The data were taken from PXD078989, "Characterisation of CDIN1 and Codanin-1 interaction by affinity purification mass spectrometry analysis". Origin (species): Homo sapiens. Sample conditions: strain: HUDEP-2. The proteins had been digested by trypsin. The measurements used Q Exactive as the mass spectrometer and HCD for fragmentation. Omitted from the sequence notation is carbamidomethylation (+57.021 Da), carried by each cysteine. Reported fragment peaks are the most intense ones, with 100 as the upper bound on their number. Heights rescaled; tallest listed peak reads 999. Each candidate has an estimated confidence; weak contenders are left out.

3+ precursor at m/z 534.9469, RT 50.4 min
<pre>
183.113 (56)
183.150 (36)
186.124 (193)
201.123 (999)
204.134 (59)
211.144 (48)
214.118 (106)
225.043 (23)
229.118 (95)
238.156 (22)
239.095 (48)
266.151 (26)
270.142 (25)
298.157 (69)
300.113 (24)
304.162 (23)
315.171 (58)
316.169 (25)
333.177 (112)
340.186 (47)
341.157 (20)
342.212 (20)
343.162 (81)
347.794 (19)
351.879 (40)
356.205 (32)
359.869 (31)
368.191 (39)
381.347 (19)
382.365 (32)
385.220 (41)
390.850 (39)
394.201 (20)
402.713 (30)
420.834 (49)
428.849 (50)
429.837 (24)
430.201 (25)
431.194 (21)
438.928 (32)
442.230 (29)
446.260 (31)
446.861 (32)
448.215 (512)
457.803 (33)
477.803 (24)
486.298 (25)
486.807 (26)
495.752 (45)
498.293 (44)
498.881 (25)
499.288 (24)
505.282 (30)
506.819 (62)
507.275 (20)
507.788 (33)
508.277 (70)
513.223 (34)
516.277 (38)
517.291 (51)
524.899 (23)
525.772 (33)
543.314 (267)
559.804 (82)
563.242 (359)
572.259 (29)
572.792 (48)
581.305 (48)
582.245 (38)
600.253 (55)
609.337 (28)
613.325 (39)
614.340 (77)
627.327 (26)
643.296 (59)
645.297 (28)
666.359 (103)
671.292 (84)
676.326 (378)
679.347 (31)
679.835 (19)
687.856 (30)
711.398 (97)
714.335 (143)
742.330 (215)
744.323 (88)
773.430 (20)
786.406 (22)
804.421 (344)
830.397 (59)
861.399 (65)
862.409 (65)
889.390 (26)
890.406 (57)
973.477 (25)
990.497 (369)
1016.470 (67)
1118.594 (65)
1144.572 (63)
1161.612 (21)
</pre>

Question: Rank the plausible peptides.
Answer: {"DINVK[Carbamyl]WKIDGSER": "fairly high"}

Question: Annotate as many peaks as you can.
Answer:
186.124	internal-NV-CO
201.123	a2+
214.118	internal-NV
229.118	b2+
304.162	y2+
315.171	a3+
343.162	b3+
385.220	internal-NVK[Carbamyl]
394.201	y7-NH3++
402.713	y7++
430.201	y4-H2O+
431.194	y4-NH3+
442.230	b4+
448.215	y4+
495.752	y8++
563.242	y5+
572.792	y9-NH3++
581.305	y9++
613.325	b5+
676.326	y6+
679.347	y11-NH3++
687.856	y11++
786.406	y7-H2O+
804.421	y7+
973.477	y8-NH3+
990.497	y8+
1144.572	y9-NH3+
1161.612	y9+

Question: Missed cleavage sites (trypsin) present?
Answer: No cut occurred after K7, so the count is 1.

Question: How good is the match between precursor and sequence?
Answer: Calculated m/z 534.9460 implies an error of +1.7 ppm.

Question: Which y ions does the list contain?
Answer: y2, y4, y5, y6, y7, y8, y9 and y11.

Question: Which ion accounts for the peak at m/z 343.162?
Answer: m/z 343.162 corresponds to b3+, i.e. the first 3 residues (DIN), charge 1+.